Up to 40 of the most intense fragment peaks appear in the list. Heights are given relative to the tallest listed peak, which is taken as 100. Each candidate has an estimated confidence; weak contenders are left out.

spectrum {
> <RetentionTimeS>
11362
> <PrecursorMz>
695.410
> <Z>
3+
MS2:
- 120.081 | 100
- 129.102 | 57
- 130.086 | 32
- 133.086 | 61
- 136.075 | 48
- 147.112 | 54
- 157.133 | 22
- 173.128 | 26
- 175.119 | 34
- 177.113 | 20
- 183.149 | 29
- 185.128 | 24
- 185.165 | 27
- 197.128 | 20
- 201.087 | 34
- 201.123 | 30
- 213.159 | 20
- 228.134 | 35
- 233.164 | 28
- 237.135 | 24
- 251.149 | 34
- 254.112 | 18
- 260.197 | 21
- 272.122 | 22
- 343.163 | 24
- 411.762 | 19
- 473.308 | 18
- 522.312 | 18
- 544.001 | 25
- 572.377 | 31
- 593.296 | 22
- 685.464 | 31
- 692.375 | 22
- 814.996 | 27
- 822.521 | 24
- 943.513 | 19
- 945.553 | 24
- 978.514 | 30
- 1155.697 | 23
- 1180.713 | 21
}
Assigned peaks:
- 129.10: y(1)-H2O
- 130.09: y(1)-NH3
- 147.11: y(1)
- 201.09: b(2)
- 254.11: b(3)-H2O
- 260.20: y(2)
- 272.12: b(3)
- 343.16: b(4)
- 411.76: y(8)²⁺
- 473.31: y(5)
- 572.38: y(6)
- 593.30: b(6)
- 685.46: y(7)
- 692.38: b(7)
- 815.00: y(16)²⁺
- 822.52: y(8)
- 1180.71: y(12)
What it could be:
#1 EAAAIHVLVTGSLHLVGGVLK [very high, 99%]
Bonds covered: 13 of 20
Measured neutral mass: 2083.208 Da

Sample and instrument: organism=Homo sapiens. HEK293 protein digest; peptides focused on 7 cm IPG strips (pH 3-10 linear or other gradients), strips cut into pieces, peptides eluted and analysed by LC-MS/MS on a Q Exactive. Recorded for this sample: run type: fraction series; strain: HEK293; material: cells; dose: 250 µg peptide; fraction: 06. The protease here was trypsin. MS/MS fragmentation: HCD.